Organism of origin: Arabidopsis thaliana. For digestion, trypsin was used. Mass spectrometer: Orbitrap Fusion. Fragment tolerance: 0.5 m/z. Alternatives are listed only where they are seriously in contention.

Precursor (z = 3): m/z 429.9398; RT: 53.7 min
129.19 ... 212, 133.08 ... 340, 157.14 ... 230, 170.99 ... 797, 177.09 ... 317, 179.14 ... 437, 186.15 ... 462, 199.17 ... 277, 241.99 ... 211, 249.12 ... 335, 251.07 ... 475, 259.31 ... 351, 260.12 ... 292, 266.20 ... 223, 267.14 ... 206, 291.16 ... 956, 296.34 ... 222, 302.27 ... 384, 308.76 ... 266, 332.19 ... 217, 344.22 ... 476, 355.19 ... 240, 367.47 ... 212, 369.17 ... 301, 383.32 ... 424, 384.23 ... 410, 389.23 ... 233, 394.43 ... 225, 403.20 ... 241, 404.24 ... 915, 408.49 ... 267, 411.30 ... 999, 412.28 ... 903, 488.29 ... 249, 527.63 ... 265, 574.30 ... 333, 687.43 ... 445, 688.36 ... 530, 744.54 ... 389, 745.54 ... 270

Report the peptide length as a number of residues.
It has 13 residues.

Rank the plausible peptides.
VVAAFLLAVLSGK - 99%

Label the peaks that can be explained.
291.16 = y3 | 404.24 = y4 | 574.30 = y6 | 687.43 = y7 | 344.22 = y7(2+) | 199.17 = b2 | 488.29 = b5 | 129.19 = y1-18 | 186.15 = y2-18